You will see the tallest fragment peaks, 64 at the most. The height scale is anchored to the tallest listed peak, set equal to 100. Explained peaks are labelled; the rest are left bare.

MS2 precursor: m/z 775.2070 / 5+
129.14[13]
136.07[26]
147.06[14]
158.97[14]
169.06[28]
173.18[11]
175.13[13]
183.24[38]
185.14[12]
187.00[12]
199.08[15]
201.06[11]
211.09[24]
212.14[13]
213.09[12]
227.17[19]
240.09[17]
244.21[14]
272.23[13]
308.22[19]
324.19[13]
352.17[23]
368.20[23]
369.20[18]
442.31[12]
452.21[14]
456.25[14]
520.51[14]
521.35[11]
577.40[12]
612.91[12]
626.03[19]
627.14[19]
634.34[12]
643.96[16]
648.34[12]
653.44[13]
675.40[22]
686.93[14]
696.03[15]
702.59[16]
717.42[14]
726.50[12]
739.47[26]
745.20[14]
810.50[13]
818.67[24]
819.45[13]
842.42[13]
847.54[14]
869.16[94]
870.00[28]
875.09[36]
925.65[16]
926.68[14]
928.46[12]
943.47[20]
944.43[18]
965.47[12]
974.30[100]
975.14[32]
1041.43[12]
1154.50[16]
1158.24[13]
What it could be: unassigned
Neutral mass: 3870.999 Da

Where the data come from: Sample source (organism): Mus musculus. Note that the instrument was Orbitrap Fusion Lumos. The fragment scans are low resolution (about ±0.5 m/z).